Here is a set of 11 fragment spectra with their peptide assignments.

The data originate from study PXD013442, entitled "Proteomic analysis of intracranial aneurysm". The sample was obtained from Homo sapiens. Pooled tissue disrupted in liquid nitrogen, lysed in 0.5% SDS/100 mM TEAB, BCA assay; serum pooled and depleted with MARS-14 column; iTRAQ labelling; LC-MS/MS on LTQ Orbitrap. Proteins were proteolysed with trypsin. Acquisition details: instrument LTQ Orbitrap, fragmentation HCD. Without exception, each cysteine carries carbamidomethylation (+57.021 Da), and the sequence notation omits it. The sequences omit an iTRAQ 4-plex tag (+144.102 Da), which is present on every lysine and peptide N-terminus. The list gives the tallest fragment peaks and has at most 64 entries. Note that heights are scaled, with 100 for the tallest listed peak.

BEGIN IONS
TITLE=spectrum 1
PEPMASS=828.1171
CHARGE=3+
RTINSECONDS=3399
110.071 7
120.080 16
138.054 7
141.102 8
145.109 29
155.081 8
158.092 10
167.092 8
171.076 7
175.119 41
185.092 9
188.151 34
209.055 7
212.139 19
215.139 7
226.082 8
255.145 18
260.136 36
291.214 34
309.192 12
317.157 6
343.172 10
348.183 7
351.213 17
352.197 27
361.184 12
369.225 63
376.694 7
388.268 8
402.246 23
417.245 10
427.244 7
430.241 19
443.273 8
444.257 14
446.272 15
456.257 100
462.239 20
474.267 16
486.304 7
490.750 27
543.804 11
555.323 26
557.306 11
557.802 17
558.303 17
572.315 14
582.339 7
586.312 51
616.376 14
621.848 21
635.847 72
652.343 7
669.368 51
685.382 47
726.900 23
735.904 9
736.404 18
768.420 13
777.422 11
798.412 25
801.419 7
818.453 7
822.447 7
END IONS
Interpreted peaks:
- y1+, 175.119
- y3+, 369.225
- y4+, 456.257
- y5+, 555.323
- y6+, 669.368
- y7+, 798.412
- b1+, 260.136
- b2+, 361.184
- b3+, 474.267
- b6+, 818.453
- b9++, 557.802
- b10++, 586.312
- b11++, 635.847
- b12++, 685.382
- b13++, 735.904
- y1-NH3+, 158.092
- y2-NH3+, 255.145
- y3-H2O+, 351.213
- y3-NH3+, 352.197
- y6-NH3+, 652.343
- b2-H2O+, 343.172
- b6-NH3+, 801.419
- b13-H2O++, 726.900
- b14-H2O++, 777.422
- a3+, 446.272
- precursor-NH3+++, 822.447
- internal SP, 185.092
- internal TL, 215.139
- whole tag, 145.109
- b9++ 13C, 558.303
Candidate: DTLTSRPAQGVVTTLENVSPPR
Confidence: almost certain, 99%

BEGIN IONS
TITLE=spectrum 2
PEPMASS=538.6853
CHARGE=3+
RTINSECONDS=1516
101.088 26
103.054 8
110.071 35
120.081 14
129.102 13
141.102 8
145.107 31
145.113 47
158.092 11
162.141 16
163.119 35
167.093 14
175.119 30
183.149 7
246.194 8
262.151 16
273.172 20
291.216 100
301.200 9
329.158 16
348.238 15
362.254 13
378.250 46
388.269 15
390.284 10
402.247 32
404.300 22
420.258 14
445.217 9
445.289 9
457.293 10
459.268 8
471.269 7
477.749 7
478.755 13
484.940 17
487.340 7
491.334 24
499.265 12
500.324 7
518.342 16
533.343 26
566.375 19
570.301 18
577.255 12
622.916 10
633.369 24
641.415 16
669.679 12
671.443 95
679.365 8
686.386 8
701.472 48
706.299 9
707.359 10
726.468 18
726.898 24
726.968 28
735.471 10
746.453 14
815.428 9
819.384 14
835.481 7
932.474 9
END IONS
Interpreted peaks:
- y1+, 291.216
- y2+, 378.250
- y3+, 491.334
- y5+, 701.472
- y6++, 487.340
- y8++, 566.375
- y9++, 622.916
- y10++, 671.443
- b1+, 273.172
- b6++, 457.293
- internal PIGTK, 641.415
Candidate: QPIGTKPLISK
Confidence: highly likely, 90%

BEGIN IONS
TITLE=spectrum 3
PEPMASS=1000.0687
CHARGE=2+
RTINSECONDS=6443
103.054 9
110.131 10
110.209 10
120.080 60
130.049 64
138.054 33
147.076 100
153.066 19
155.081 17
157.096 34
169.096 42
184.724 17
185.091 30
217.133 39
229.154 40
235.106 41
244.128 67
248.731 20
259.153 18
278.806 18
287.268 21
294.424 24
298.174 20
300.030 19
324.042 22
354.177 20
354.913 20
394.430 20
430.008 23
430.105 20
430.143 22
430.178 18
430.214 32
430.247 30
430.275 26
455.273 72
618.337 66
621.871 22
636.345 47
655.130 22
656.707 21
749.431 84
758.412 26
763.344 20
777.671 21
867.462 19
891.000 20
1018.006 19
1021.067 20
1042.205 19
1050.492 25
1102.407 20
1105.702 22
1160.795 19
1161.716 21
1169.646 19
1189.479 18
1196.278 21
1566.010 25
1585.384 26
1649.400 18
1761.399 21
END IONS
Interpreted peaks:
- y1+, 147.076
- y2+, 244.128
- b1+, 259.153
- b4+, 636.345
- b5+, 749.431
- y1-NH3+, 130.049
- b3-H2O+, 455.273
- b4-H2O+, 618.337
- internal PAGQ, 354.177
Candidate: NITYLPAGQSVLLQLPQ
Confidence: highly likely, 90%

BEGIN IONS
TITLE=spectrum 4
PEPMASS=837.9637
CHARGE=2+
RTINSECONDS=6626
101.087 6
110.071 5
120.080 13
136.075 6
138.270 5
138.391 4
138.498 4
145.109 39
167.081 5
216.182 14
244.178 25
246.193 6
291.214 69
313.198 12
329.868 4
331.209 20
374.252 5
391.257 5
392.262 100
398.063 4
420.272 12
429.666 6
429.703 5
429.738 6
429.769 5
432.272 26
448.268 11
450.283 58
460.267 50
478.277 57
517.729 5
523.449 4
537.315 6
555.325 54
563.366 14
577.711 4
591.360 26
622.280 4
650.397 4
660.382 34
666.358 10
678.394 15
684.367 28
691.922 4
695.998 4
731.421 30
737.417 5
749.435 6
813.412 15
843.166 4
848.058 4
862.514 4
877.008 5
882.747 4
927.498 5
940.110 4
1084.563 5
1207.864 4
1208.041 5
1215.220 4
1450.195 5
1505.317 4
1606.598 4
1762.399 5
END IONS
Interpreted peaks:
- y1+, 291.214
- y2+, 392.262
- y3+, 555.325
- y4+, 684.367
- y5+, 813.412
- y8+, 1084.563
- b1+, 244.178
- b2+, 331.209
- b3+, 478.277
- b4+, 591.360
- b5+, 678.394
- b6+, 749.435
- b7+, 862.514
- y2-H2O+, 374.252
- y3-H2O+, 537.315
- y4-H2O+, 666.358
- b2-H2O+, 313.198
- b3-H2O+, 460.267
- b5-H2O+, 660.382
- b6-H2O+, 731.421
- a1+, 216.182
- a3+, 450.283
- a4+, 563.366
- a5+, 650.397
- Imm-F, 120.080
- Imm-Y, 136.075
- whole tag, 145.109
Candidate: VSFLSALEEYTK
Confidence: almost certain, 99%

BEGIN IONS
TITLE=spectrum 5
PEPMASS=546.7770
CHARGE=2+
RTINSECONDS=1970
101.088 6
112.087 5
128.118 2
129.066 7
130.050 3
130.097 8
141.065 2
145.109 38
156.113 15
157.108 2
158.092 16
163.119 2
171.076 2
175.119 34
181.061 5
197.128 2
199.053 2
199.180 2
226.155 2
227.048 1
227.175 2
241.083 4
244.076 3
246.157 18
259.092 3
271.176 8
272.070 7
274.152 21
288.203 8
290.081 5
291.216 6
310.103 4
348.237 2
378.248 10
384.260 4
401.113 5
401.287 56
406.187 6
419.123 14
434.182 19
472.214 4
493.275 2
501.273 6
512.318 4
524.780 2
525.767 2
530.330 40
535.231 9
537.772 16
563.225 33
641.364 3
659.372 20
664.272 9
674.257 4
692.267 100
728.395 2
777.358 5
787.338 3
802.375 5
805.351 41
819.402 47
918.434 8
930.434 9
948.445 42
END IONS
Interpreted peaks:
- y1+, 175.119
- y2+, 288.203
- y3+, 401.287
- y4+, 530.330
- y5+, 659.372
- y6+, 819.402
- b1+, 274.152
- b2+, 434.182
- b3+, 563.225
- b4+, 692.267
- b5+, 805.351
- b6+, 918.434
- y1-H2O+, 157.108
- y1-NH3+, 158.092
- y2-NH3+, 271.176
- y3-NH3+, 384.260
- y4-H2O+, 512.318
- y5-H2O+, 641.364
- y6-NH3+, 802.375
- b4-H2O+, 674.257
- b5-H2O+, 787.338
- a1+, 246.157
- a2+, 406.187
- a3+, 535.231
- a4+, 664.272
- a5+, 777.358
- precursor-H2O++, 537.772
- internal II-CO, 199.180
- internal II, 227.175
- internal EE-H2O, 241.083
- internal EE, 259.092
- internal CE-H2O, 272.070
- internal CE, 290.081
- internal CEE-H2O, 401.113
- internal CEE, 419.123
- Imm-R-NH3, 112.087
- whole tag, 145.109
Candidate: ECEEIIR
Confidence: almost certain, 99%

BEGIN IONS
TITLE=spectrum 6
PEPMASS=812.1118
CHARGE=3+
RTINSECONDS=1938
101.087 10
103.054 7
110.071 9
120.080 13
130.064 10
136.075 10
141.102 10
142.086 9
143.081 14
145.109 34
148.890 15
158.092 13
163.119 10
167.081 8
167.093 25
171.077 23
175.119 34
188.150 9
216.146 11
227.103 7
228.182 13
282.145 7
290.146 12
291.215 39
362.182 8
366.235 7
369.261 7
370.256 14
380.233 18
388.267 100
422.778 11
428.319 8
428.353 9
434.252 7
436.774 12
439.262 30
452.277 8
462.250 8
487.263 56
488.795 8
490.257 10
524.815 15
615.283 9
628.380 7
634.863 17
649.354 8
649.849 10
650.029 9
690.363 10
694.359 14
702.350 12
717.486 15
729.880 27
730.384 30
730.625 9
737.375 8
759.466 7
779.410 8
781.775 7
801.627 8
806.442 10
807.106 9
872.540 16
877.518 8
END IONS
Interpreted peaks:
- y1+, 291.215
- y2+, 388.267
- y4+, 717.486
- y5+, 877.518
- y5++, 439.262
- y6++, 488.795
- b1+, 216.146
- b4+, 487.263
- b5+, 759.466
- b5++, 380.233
- b6+, 872.540
- b6++, 436.774
- b10++, 694.359
- b11++, 729.880
- b12++, 779.410
- y2-H2O+, 370.256
- a1+, 188.150
- precursor-NH3+++, 806.442
- internal PE, 227.103
- internal CGK, 490.257
- whole tag, 145.109
- b11++ 13C, 730.384
Candidate: AVGDKLPECEAVCGKPK
Confidence: almost certain, 99%

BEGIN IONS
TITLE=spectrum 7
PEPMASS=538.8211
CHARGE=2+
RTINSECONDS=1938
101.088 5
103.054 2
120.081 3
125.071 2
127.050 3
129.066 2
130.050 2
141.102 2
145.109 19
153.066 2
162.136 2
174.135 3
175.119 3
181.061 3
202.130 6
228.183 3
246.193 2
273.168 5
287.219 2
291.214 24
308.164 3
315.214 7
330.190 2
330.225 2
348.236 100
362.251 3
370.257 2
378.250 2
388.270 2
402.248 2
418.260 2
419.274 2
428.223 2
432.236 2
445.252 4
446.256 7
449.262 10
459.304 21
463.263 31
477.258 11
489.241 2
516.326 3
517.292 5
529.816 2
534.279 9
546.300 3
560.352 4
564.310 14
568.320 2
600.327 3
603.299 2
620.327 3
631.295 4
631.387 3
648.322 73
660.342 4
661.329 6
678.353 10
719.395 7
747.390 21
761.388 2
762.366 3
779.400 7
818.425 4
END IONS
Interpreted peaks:
- y1+, 291.214
- y2+, 362.251
- y3+, 459.304
- y4+, 560.352
- y5+, 631.387
- b1+, 202.130
- b2+, 315.214
- b3+, 446.256
- b4+, 517.292
- b5-H2O+, 600.327
- a1+, 174.135
- a2+, 287.219
- a3+, 418.260
- precursor-H2O++, 529.816
- whole tag, 145.109
Candidate: GLMATPAK
Confidence: almost certain, 99%

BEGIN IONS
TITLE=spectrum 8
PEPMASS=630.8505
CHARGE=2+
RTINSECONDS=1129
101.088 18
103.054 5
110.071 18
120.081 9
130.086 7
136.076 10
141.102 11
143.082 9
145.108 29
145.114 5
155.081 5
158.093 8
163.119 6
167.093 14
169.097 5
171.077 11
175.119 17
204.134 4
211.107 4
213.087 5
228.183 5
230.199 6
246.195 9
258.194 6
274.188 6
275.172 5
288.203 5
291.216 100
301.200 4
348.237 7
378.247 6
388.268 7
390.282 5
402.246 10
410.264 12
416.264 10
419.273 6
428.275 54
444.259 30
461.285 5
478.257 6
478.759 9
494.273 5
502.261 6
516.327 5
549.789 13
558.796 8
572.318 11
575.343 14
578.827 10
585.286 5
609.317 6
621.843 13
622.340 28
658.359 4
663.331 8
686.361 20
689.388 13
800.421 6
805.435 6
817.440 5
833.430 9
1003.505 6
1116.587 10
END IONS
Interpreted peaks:
- y1+, 291.216
- y2+, 428.275
- y3+, 575.343
- y4+, 689.388
- y5+, 817.440
- y7+, 1003.505
- y7++, 502.261
- b1+, 258.194
- b3+, 444.259
- b4+, 572.318
- b5+, 686.361
- b6+, 833.430
- y1-NH3+, 274.188
- y2-H2O+, 410.264
- y5-NH3+, 800.421
- a1+, 230.199
- a3+, 416.264
- a6+, 805.435
- precursor-H2O++, 621.843
- precursor-NH3++, 622.340
- Imm-H, 110.071
- Imm-F, 120.081
- whole tag, 145.108
Candidate: LGEQNFHK
Confidence: almost certain, 99%

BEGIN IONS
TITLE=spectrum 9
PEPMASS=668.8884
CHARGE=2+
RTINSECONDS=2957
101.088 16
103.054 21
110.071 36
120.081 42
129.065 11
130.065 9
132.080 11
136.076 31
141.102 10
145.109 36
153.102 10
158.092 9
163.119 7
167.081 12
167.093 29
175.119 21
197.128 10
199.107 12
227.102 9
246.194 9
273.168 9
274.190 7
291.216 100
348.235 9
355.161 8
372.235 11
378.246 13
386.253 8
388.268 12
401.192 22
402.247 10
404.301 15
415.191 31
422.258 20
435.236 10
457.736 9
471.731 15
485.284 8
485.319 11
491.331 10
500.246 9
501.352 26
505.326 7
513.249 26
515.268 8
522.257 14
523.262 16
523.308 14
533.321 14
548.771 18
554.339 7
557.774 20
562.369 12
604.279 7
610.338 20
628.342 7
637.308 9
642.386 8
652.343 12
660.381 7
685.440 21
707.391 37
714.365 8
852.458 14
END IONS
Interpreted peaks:
- y1+, 175.119
- y5+, 652.343
- y7+, 852.458
- b2+, 372.235
- b3+, 485.319
- b5+, 685.440
- y1-NH3+, 158.092
- b4-H2O+, 554.339
- precursor-NH3++, 660.381
- Imm-Y, 136.076
- whole tag, 145.109
Candidate: VQISLVQYSR
Confidence: highly likely, 90%

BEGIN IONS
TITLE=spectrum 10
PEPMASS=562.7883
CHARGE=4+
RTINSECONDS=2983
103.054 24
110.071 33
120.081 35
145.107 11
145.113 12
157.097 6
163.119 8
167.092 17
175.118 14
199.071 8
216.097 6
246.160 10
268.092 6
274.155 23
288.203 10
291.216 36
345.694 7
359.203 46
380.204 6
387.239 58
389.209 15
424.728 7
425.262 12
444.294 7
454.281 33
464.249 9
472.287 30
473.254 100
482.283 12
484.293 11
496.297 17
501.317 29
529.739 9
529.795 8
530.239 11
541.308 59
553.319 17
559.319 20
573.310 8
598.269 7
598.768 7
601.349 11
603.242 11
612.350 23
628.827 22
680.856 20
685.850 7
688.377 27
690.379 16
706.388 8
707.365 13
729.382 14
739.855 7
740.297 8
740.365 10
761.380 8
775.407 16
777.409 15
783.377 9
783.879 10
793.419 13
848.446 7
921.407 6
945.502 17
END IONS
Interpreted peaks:
- y1+, 291.216
- y2+, 454.281
- y3+, 601.349
- y4+, 761.380
- y5+, 921.407
- y6++, 529.739
- y7++, 598.269
- y11++, 783.377
- b1+, 274.155
- b2+, 387.239
- b3+, 484.293
- b4+, 612.350
- a1+, 246.160
- internal ASG, 216.097
- Imm-H, 110.071
- Imm-F, 120.081
- y6++ 13C, 530.239
- y7++ 13C, 598.768
- y11++ 13C, 783.879
Candidate: ELPQASGLLHHCCFYK
Confidence: almost certain, 99%

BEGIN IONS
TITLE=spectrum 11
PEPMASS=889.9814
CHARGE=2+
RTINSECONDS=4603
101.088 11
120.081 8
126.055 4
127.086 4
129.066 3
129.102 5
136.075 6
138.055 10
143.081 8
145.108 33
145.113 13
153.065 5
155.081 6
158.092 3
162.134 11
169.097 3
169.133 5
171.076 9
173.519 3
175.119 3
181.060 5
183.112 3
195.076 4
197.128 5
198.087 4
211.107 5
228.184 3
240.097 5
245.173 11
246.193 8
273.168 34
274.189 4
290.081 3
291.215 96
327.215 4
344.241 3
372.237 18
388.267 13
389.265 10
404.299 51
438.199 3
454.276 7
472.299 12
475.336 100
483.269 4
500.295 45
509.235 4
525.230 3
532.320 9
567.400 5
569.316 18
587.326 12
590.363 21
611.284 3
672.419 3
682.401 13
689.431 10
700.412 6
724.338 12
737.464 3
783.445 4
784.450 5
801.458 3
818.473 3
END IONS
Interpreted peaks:
- y1+, 291.215
- y2+, 404.299
- y3+, 475.336
- y4+, 590.363
- y5+, 689.431
- y6+, 818.473
- b1+, 273.168
- b2+, 372.237
- b3+, 500.295
- b4+, 587.326
- b5+, 700.412
- b6+, 801.458
- y1-NH3+, 274.189
- b3-NH3+, 483.269
- b4-H2O+, 569.316
- b5-H2O+, 682.401
- b6-H2O+, 783.445
- a1+, 245.173
- a2+, 344.241
- a3+, 472.299
- a5+, 672.419
- internal CE, 290.081
- whole tag, 145.108
Candidate: QVQSLTCEVDALK
Confidence: almost certain, 99%